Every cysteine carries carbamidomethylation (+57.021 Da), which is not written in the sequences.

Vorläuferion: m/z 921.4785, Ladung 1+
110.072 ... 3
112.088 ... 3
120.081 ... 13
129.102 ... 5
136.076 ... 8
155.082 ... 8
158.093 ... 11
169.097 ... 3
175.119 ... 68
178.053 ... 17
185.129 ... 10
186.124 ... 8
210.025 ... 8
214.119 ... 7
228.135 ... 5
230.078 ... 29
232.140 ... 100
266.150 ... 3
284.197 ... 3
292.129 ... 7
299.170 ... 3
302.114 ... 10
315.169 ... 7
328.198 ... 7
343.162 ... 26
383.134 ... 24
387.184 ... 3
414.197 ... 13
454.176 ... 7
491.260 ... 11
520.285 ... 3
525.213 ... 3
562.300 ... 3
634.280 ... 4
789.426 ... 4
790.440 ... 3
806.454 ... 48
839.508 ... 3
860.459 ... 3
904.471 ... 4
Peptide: DNIAYGLR
Match probability: 99%
Monoisotopic mass: 920.4716 Da | Error: -0.4 ppm | Bonds covered: 6 of 7 | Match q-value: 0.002 | Protein: Antigen peptide transporter 2 (Tap2, P36371) | Organism: Mus musculus | Residues whose order the peaks leave open: Y5-G6
Peaks accounted for: y1 175.12, y7 806.45, b2 230.08, b3 343.16, b4 414.20, b6 634.28, y4-NH3 491.26, y5-NH3 562.30, y7-NH3 789.43, a3 315.17, int. IA 185.13, int. NI 228.14, int. AYG 292.13, int. NIA 299.17, immonium R-NH3 112.09, immonium Y 136.08

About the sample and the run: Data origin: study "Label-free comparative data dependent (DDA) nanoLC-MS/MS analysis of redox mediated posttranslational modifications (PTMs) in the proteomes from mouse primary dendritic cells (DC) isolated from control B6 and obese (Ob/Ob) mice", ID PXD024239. The sample analysed here came from Mus musculus. Proteolytic enzyme: trypsin. Instrument | Q Exactive HF.